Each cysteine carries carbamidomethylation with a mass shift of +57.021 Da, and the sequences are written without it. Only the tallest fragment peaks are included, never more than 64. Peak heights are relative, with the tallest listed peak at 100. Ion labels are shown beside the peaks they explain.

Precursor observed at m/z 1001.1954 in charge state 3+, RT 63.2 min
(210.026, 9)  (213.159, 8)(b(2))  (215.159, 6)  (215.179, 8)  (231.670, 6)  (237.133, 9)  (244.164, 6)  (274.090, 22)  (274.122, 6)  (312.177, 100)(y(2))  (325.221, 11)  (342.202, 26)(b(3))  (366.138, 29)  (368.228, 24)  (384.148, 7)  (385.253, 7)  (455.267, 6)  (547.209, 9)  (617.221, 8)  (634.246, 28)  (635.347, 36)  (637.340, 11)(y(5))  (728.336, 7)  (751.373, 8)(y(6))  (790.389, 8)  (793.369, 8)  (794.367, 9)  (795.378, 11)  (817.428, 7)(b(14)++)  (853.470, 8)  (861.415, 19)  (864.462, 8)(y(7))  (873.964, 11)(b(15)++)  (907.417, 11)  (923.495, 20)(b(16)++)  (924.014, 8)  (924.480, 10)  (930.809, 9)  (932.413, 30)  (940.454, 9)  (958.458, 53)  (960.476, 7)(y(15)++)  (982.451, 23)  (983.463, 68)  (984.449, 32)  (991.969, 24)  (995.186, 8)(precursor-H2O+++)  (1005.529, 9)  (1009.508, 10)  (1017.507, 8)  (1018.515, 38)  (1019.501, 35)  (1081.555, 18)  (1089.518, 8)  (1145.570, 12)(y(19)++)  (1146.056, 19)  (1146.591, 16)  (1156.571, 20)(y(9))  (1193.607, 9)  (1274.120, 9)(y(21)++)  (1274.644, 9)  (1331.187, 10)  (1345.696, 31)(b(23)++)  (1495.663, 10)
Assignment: VLQ[+0.9840]IEKEGAIHREELVYELNPLDHR
Est. probability: 80%
Close rivals: nothing close

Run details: The sample derives from Homo sapiens. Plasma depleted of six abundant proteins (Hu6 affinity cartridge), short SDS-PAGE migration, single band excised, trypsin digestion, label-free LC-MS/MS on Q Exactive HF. Recorded for this sample: material: depleted plasma; treatment: adalimumab; clinical group: axial spondyloarthritis, responder. Enzyme used for proteolysis: trypsin. The instrument used was Q Exactive HF.